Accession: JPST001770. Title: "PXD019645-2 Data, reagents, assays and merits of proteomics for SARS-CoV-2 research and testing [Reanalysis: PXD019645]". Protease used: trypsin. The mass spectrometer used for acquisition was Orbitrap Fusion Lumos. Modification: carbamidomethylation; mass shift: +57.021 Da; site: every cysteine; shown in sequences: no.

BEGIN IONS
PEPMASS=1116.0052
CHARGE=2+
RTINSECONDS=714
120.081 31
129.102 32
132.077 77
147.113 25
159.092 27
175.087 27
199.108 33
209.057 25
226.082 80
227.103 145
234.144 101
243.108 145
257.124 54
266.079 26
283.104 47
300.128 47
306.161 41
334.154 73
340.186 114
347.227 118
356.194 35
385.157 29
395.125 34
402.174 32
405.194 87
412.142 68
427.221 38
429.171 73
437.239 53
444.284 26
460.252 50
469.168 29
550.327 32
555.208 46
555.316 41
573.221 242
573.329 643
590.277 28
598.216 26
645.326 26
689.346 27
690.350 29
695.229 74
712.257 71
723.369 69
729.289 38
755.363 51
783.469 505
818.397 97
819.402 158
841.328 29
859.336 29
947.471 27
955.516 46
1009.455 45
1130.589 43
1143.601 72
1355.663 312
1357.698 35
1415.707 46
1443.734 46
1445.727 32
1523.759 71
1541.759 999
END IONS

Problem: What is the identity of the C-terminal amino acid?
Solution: Lysine, i.e. K.

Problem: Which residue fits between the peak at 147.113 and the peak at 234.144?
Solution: Between the peaks lies a gap of 87.031, matching serine (S), for which the residue mass is 87.032.

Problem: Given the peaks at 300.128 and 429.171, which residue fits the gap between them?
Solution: Observed 129.043, residue mass 129.043, matched to glutamate (E).

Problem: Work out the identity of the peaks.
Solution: y1 +K = 147.113, y2 +S = 234.144, y3 +I = 347.227, y5 +PE = 573.329, y7 +PL = 783.469, y9 +GD = 955.516, y11 +ST = 1143.601, y13 +PD = 1355.663, b2 +NQ = 243.108, b3 +G = 300.128, b4 +E = 429.171, b7 +ENG = 729.289, y1-H2O = 129.102, y5-H2O = 555.316, y15-H2O = 1541.759, b2-NH3 = 226.082, b3-NH3 = 283.104, b4-NH3 = 412.142, b7-NH3 = 712.257, b8-NH3 = 859.336, int. PE-CO = 199.108, int. PE = 227.103, int. LPE = 340.186, int. PEIS = 427.221, int. PLPE = 437.239, int. PLPEI = 550.327, immonium F = 120.081

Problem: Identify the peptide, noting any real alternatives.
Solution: {"NQGEENGFPDSTGDPLPEISK": "99%"}

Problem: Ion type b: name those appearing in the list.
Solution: b2, b3, b4 and b7.